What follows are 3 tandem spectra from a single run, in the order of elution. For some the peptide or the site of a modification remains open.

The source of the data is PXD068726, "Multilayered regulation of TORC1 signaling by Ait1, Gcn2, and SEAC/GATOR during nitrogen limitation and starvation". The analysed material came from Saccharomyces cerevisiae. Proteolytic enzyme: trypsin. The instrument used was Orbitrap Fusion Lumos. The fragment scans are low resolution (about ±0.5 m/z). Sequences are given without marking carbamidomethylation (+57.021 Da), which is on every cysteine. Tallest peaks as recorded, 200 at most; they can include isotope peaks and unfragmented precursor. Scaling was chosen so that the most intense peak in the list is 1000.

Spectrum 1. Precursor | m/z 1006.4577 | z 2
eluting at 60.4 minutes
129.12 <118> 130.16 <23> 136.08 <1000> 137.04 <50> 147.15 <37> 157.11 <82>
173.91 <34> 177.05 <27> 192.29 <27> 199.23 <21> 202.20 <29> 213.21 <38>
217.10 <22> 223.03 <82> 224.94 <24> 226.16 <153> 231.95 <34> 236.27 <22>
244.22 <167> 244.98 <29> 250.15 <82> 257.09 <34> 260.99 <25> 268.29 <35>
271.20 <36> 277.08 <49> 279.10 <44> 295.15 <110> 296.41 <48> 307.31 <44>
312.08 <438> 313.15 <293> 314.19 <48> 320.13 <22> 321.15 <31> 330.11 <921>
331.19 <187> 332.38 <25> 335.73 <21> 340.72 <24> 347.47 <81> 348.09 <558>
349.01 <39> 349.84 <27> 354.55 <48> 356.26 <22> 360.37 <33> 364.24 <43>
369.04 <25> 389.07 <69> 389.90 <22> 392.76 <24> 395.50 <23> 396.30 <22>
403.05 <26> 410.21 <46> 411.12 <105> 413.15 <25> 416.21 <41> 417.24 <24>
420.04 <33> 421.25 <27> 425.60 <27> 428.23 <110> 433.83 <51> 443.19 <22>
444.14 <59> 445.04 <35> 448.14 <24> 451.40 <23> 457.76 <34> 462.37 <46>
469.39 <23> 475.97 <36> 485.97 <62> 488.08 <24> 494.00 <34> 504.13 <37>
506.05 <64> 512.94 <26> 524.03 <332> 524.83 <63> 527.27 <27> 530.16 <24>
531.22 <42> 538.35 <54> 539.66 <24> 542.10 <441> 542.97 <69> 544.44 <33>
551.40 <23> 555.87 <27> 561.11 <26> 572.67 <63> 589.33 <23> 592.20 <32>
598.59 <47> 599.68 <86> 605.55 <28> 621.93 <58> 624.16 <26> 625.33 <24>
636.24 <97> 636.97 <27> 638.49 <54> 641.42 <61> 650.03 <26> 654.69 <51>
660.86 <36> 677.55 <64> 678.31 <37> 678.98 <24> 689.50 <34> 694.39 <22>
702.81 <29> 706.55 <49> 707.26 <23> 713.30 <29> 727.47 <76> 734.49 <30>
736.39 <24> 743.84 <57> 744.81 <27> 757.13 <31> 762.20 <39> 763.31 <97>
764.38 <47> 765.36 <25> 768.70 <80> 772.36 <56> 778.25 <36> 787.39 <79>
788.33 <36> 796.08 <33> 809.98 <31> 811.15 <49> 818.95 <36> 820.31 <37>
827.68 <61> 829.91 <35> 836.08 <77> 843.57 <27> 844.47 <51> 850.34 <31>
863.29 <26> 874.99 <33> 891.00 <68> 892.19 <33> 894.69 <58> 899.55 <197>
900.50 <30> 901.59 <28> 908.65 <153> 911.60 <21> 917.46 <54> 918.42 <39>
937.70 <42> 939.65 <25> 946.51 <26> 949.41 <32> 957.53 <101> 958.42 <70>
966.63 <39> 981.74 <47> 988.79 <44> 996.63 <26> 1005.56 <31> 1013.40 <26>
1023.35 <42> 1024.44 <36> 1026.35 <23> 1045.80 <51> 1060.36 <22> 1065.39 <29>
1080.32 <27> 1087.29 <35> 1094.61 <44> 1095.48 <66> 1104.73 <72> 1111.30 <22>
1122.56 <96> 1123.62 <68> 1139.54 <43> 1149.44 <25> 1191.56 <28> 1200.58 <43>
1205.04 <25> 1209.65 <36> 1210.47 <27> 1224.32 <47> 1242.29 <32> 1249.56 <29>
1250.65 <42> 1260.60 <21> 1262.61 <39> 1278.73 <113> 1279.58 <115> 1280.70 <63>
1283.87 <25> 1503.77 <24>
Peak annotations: none made
Matches: no peptide assigned

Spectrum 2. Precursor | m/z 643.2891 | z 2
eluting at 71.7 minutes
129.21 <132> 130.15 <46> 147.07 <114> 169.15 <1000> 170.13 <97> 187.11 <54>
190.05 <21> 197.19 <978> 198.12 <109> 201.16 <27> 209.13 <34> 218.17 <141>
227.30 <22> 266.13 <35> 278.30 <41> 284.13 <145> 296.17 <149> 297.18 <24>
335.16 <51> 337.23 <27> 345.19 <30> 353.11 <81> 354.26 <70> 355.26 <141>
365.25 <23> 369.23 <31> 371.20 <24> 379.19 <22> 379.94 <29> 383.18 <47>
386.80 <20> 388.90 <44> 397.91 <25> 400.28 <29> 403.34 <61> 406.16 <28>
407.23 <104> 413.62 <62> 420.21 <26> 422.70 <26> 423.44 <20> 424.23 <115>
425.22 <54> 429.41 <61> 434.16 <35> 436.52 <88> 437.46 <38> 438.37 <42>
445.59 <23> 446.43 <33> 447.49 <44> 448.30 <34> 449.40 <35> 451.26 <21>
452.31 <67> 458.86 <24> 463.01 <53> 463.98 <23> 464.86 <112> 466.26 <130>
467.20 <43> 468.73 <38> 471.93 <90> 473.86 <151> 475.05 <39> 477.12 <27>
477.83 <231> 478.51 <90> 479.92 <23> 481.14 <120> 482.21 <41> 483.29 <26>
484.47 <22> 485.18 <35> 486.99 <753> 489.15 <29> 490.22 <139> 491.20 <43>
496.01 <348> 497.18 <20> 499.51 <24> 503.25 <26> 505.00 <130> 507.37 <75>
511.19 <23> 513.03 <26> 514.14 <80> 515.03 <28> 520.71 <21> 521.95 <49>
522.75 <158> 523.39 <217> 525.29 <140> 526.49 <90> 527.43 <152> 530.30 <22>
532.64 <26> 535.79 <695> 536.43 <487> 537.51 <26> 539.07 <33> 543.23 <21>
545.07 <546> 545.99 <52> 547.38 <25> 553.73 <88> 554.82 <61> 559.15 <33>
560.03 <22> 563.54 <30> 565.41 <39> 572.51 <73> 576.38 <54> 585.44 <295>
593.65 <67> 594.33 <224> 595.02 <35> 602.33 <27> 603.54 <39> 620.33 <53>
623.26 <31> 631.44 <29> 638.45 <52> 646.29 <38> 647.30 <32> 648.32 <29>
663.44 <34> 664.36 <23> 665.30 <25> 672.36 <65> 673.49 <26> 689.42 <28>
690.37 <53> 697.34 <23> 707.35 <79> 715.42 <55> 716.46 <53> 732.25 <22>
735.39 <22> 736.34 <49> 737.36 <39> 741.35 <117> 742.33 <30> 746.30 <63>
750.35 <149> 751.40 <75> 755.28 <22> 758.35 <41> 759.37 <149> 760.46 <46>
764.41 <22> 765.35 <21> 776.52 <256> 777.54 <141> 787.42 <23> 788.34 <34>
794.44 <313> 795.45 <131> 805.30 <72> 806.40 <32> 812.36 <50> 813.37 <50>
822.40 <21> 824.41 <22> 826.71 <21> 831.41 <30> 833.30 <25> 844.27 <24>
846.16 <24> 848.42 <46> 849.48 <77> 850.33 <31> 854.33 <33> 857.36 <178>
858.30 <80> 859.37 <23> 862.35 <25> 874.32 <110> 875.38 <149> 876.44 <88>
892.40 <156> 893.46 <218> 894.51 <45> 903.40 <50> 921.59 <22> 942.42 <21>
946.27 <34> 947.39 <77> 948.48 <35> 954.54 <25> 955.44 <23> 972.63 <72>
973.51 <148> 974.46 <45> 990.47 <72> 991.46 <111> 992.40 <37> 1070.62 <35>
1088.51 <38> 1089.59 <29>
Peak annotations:
  147.07 y1
  218.17 y2
  355.26 y3
  623.26 y5
  496.01 y8(2+)
  197.19 b2
  296.17 b3
  383.18 b4
  764.41 b7
  129.21 y1-H2O
  424.23 y4-H3PO4
  525.29 y5-H3PO4
  638.45 y6-H3PO4
  892.40 y8-H3PO4
  991.46 y9-H3PO4
  536.43 y9-H2O(2+)
  1088.51 y10-H3PO4
  365.25 b4-H2O
  565.41 b6-H3PO4
  833.30 b8-H3PO4
  169.15 a2
  545.07 y10-H3PO4(2+) or y9(2+)
  992.40 y9-H3PO4 13C
  1089.59 y10-H3PO4 13C
Matches:
- VPVSS(ph)ITS(ph)HAK	80%
- VPVSS(ph)IT(ph)SHAK	10%
Positional isomers that this scan does not fully resolve.
Source protein: Signal transduction protein MDG1 (MDG1, P53885)
Protein positions: 284-294

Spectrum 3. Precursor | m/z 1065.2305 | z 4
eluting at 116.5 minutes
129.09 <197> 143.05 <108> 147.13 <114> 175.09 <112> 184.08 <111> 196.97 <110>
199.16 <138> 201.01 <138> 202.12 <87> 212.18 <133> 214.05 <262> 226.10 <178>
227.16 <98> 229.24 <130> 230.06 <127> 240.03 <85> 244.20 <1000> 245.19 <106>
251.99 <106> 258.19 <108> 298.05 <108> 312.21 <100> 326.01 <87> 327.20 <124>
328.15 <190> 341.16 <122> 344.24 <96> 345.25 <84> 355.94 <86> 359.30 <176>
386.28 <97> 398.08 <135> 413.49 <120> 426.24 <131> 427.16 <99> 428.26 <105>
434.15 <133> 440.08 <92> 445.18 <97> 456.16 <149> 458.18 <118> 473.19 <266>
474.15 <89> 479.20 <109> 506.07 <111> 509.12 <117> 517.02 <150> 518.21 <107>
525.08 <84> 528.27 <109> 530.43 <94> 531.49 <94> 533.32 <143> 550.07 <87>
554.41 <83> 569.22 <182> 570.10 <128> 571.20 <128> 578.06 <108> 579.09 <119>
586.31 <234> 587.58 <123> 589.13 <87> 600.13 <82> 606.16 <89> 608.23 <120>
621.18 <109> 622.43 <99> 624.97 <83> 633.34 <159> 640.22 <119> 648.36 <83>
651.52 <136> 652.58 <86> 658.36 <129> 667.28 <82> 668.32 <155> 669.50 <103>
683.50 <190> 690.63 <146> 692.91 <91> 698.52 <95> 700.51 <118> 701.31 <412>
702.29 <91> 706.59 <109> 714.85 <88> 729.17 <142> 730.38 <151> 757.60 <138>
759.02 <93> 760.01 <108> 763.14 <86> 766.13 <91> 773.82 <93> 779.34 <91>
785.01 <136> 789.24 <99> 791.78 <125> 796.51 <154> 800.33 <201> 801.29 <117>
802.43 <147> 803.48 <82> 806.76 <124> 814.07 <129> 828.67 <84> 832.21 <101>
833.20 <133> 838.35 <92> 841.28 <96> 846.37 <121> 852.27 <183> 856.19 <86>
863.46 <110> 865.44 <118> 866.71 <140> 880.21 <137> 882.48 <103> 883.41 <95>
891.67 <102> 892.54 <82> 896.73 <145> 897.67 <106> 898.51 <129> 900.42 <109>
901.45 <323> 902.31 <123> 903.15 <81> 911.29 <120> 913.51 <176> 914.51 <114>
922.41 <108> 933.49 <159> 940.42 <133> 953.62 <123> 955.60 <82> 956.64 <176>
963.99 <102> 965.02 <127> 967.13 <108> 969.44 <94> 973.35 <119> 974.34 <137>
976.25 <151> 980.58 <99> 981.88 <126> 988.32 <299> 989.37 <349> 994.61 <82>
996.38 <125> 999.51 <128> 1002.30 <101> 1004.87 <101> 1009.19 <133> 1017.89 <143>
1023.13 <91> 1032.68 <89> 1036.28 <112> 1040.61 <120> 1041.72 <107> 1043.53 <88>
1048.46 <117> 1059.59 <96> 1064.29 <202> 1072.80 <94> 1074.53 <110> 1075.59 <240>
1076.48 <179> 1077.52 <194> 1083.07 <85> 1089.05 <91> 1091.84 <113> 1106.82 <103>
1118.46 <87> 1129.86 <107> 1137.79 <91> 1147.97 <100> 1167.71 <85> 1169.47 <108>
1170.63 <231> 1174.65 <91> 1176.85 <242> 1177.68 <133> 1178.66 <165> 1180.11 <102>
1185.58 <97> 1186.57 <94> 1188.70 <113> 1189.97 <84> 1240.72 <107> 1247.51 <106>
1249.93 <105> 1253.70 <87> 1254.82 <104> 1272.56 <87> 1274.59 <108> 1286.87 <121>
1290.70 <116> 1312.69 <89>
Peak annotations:
  147.13 y1
  244.20 y2
  473.19 y4
  586.31 y5
  701.31 y6
  901.45 y8
  1075.59 y10
  1290.70 y12
  214.05 b2
  328.15 b3
  800.33 b8 or y7
  474.15 y4 13C
  702.29 y6 13C
  902.31 y8 13C
  1076.48 y10 13C
Matches:
- VNNSSSNPDIS(ph)TNSVVHNAMQFTNTNNNTSSTVDINDPK	20%
- VNNSSSNPDISTNS(ph)VVHNAMQFTNTNNNTSSTVDINDPK	15%
- VNNSSSNPDIST(ph)NSVVHNAMQFTNTNNNTSSTVDINDPK	10%
- VNNSSS(ph)NPDISTNSVVHNAMQFTNTNNNTSSTVDINDPK	10%
- something else	45%
Positional isomers that this scan does not fully resolve.